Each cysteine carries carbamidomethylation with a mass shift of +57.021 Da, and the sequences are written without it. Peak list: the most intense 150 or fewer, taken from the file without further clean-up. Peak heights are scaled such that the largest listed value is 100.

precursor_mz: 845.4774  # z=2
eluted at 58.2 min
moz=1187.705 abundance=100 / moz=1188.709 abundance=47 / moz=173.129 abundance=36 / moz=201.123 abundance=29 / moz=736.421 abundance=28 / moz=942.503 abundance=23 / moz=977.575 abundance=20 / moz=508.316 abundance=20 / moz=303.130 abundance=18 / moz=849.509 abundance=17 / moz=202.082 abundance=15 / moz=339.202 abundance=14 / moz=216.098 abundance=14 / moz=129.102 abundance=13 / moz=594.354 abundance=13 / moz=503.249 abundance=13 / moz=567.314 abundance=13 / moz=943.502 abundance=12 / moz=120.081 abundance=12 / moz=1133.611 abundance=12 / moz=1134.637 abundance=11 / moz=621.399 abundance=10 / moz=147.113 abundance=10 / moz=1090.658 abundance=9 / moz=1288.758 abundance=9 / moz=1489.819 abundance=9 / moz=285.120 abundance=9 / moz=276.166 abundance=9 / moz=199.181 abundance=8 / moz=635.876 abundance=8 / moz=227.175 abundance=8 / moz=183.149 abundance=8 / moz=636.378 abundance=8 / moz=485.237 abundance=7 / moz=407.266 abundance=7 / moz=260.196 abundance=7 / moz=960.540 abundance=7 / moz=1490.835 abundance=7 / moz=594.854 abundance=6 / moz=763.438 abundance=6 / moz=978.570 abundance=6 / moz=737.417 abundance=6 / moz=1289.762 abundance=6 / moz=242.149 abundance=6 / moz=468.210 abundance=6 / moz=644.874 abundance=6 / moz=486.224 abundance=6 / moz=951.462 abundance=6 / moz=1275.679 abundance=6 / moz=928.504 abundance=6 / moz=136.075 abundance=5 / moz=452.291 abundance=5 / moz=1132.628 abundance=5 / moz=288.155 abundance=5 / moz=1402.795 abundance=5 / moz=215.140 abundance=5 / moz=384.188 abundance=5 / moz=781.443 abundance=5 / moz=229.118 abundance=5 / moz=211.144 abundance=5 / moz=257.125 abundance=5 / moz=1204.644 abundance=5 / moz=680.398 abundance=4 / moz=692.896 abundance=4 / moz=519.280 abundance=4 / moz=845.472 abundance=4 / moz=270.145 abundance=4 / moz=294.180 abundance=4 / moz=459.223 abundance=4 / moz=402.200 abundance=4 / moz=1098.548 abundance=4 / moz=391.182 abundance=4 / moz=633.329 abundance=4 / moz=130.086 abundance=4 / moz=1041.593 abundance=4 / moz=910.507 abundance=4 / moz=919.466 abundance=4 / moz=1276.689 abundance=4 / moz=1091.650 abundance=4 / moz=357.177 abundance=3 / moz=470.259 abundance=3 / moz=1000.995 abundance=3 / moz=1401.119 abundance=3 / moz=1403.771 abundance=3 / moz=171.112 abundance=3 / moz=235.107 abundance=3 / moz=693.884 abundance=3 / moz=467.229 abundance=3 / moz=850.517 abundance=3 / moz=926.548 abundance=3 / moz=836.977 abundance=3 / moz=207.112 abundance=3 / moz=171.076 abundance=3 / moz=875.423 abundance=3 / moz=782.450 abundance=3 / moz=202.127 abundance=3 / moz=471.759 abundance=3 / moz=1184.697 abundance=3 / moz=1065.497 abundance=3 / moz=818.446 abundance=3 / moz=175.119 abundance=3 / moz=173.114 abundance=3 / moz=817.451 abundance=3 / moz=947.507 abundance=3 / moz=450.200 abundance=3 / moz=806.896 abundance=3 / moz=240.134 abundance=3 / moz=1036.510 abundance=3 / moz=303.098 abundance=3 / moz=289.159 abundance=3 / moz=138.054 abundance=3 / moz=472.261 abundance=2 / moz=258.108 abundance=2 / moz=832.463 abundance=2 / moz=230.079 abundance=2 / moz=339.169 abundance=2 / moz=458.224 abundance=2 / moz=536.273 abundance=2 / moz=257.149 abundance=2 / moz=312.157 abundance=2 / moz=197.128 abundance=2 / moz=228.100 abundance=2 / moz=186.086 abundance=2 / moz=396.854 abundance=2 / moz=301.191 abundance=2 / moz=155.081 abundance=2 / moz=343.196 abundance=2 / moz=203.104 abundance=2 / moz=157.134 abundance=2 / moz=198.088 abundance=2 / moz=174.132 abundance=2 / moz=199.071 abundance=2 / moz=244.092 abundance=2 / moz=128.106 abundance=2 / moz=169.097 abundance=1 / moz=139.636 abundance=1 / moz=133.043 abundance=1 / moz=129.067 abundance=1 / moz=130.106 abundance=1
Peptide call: SLSNTPLQIDITFLK (99%)
Elemental formula: C77H128N18O24 | Mass error: +3.2 ppm | Bonds covered: 13 of 14 | Observed mass: 1688.940 Da
Explained peaks: 120.081 Imm-F | 129.102 y1-H2O | 130.086 y1-NH3 | 130.106 y1-H2O M+1 | 147.113 y1 | 173.129 a2 | 174.132 a2 M+1 | 183.149 internal PL-CO | 197.128 internal IT-H2O | 198.088 internal NT-H2O | 201.123 b2 | 202.082 internal SN | 202.127 b2 M+1 | 211.144 internal PL | 215.140 internal IT | 216.098 internal NT | 229.118 internal ID | 242.149 internal LQ | 260.196 y2 | 270.145 b3-H2O | 285.120 internal SNT-H2O | 288.155 b3 | 303.130 internal SNT | 339.202 internal PLQ | 357.177 internal QID | 384.188 b4-H2O | 402.200 b4 | 407.266 y3 | 452.291 internal PLQI | 470.259 internal LQID | 485.237 b5-H2O | 486.224 b5-NH3 | 503.249 b5 | 508.316 y4 | 567.314 internal PLQID | 594.354 y10 2+ | 594.854 y10 2+ M+1 | 621.399 y5 | 635.876 y11-H2O 2+ | 636.378 y11-H2O 2+ M+1 | 644.874 y11 2+ | 680.398 internal PLQIDI | 692.896 y12-H2O 2+ | 736.421 y6 | 836.977 precursor-NH3 2+ | 845.472 precursor 2+ | 849.509 y7 | 850.517 y7 M+1 | 960.540 y8-NH3 | 977.575 y8 | 978.570 y8 M+1 | 1090.658 y9 | 1187.705 y10 | 1188.709 y10 M+1 | 1288.758 y11 | 1289.762 y11 M+1 | 1402.795 y12 | 1489.819 y13 | 1490.835 y13 M+1

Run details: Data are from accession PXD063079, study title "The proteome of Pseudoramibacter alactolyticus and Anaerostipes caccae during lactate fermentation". Organisms in this study: Anaerostipes caccae and Pseudoramibacter alactolyticus. Experimental condition: material: cells; time: mid-exponential phase. The proteins had been digested by trypsin. How were the spectra acquired? On Q Exactive, using HCD.